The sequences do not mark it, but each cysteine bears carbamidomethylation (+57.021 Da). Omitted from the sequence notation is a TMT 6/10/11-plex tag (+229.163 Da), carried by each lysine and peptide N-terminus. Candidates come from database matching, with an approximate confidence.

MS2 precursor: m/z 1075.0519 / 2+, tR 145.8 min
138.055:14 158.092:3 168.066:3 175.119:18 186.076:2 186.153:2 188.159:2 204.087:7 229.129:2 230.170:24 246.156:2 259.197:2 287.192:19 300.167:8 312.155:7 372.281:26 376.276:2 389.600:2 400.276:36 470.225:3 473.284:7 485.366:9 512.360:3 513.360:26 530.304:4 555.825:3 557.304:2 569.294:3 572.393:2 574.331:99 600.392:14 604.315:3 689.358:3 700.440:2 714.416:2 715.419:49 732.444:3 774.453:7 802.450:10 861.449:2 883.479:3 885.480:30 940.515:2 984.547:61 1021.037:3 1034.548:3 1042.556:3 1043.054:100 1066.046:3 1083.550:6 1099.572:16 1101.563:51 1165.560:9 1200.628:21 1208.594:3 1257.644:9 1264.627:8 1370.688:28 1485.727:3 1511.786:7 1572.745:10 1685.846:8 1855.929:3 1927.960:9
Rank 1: GLLSDSM[Oxidation]TDVPVDTGVAAR (0.99)
Elemental formula: C87[13C]4H154N23[15N]O33S
Measured neutral mass: 2148.089 Da
Assigned peaks: {"158.09": "y1-NH3", "175.12": "y1", "229.13": "y2-NH3", "230.17": "whole tag", "246.16": "y2", "259.20": "a1", "287.19": "b1", "300.17": "y3-NH3", "312.16": "int. DVP", "372.28": "a2", "400.28": "b2", "470.23": "int. PVDTG", "473.28": "y5", "485.37": "a3", "513.36": "b3", "557.30": "y6-NH3", "569.29": "int. PVDTGV", "572.39": "a4", "574.33": "y6", "600.39": "b4", "689.36": "y7", "715.42": "b5", "774.45": "a6", "802.45": "b6", "885.48": "y9", "984.55": "y10", "1043.05": "p-CH4SO 2+", "1066.05": "p-H2O 2+", "1099.57": "y11", "1101.56": "b9-CH4SO", "1165.56": "b9", "1200.63": "y12", "1264.63": "b10", "1370.69": "y14-CH4SO", "1485.73": "y15-CH4SO", "1511.79": "b13-CH4SO", "1572.75": "y16-CH4SO"}

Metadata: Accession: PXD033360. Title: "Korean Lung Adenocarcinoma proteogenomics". Sample: Homo sapiens. Sample details: material: lung tissue; clinical group: never-smoker lung adenocarcinoma without EGFR or ALK alteration; extract: tryptic peptides, high-pH reversed-phase fraction, global proteome; fraction: 7. Digested with trypsin. The peptide ions were fragmented by HCD; the mass spectrometer was Q Exactive.